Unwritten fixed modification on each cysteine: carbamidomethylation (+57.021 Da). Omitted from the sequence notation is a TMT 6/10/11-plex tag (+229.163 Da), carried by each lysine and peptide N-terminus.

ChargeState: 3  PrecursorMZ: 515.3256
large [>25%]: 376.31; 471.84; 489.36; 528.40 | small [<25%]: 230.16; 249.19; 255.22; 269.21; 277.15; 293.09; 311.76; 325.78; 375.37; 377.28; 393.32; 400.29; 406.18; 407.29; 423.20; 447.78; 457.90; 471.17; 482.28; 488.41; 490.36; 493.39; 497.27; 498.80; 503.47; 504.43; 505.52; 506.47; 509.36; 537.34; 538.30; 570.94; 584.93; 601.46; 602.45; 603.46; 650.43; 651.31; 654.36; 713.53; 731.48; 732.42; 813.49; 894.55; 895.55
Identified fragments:
376.31 → y1 +K
489.36 → y2 +L
602.45 → y3 +L
731.48 → y4 +E
894.55 → y5 +Y
447.78 → y5^2+
504.43 → y6^2+ +L
400.29 → b2 +AV
537.34 → b3 +H
269.21 → b3^2+
650.43 → b4 +L
325.78 → b4^2+
813.49 → b5 +Y
407.29 → b5^2+
471.84 → b6^2+ +E
528.40 → b7^2+ +L
584.93 → b8^2+ +L
377.28 → y1 iso1
490.36 → y2 iso1
538.30 → b3 iso1
603.46 → y3 iso1
651.31 → b4 iso1
732.42 → y4 iso1
895.55 → y5 iso1
Suggested sequence: AVHLYELLK - 99%
Calculated monoisotopic mass: 1542.9539 Da; Share of listed intensity explained: 87%; Bonds covered: 7 of 8; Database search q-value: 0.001; Source protein: 5'-nucleotidase domain-containing protein 1 (NT5DC1, Q5TFE4); Organism: Homo sapiens; Specificity: one end was not made by the enzyme

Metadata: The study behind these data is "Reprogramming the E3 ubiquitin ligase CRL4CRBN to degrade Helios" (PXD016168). Biological source: Homo sapiens. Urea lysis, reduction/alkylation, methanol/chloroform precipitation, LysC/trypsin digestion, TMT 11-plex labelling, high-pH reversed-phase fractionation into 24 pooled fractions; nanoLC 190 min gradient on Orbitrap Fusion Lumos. The sample: run type: fraction series; strain: Jurkat; material: cells; health: T-cell acute lymphoblastic leukemia cell line; time: 4 hours; tmt channels: vehicle (DMSO) x3, ALV1 1 µM, ALV2 1 µM; fraction: 3. The proteins underwent trypsin digestion. Spectra were recorded on Orbitrap Fusion Lumos using CID fragmentation. Expect fragment mass errors of up to 0.5 m/z.